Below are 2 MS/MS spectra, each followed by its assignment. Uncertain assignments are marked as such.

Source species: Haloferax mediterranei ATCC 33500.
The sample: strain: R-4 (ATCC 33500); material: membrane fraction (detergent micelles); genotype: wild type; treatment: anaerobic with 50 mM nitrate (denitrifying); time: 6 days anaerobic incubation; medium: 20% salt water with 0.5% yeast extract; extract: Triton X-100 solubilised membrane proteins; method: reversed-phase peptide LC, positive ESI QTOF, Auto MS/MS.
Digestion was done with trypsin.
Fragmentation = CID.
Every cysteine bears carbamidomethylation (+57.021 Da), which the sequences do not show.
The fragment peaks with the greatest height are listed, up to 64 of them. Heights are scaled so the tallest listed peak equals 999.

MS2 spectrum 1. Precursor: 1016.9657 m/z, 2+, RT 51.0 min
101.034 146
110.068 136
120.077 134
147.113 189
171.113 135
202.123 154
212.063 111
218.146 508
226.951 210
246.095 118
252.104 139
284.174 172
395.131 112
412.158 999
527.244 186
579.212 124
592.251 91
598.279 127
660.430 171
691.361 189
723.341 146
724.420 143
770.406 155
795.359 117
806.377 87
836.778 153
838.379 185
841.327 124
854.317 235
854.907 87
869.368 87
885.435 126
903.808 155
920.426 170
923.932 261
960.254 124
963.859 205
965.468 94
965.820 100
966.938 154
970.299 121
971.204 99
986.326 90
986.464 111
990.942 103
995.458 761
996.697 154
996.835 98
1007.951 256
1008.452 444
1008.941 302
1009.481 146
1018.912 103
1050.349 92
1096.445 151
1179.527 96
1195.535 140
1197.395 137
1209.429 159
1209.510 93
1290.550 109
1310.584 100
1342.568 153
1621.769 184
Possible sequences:
1. (+43.01)-GSHSPTLDFQNDTSGEVAK, 80%
Fragment ions: 147.113 is y1; 218.146 is y2; 691.361 is y7; 806.377 is y8; 920.426 is y9; 1195.535 is y11; 598.279 is y11++; 1310.584 is y12; 1621.769 is y15; 854.907 is y16++; 966.938 is y18++; 101.034 is b1; 412.158 is b4; 723.341 is b7; 838.379 is b8; 1342.568 is b12; 592.251 is b6-H2O; 1209.510 is b11-H2O; 1007.951 is precursor-H2O++; 1008.452 is precursor-NH3++; 171.113 is internal VA; 110.068 is H immonium

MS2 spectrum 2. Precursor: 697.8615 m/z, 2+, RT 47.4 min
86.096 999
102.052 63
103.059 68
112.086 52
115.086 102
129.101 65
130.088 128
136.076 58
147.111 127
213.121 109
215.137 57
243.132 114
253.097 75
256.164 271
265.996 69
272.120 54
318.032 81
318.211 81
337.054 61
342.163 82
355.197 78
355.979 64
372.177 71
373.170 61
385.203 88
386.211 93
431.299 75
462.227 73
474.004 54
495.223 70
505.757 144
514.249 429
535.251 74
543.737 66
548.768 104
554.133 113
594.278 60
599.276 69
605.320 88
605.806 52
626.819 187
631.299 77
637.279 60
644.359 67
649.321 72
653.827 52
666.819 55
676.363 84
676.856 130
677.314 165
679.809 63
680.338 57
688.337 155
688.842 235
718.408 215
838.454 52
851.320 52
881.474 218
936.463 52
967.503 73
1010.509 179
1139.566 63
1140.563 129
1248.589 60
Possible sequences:
1. AAIEEYGTELK(+43.01)K, 90%
Modifications: carbamylation on K11; Monoisotopic mass: 1393.7089 Da; Mass error: -0.3 ppm; Order taken from the database: G7-E9
Fragment ions: 147.111 is y1; 318.211 is y2; 431.299 is y3; 718.408 is y6; 881.474 is y7; 1010.509 is y8; 505.757 is y8++; 1139.566 is y9; 626.819 is y10++; 256.164 is b3; 385.203 is b4; 514.249 is b5; 677.314 is b6; 1248.589 is b11; 129.101 is y1-H2O; 130.088 is y1-NH3; 644.359 is y5-NH3; 653.827 is y11-NH3++; 115.086 is a2; 688.842 is precursor-H2O++; 215.137 is internal IE-CO; 243.132 is internal IE; 372.177 is internal IEE; 86.096 is L/I immonium; 136.076 is Y immonium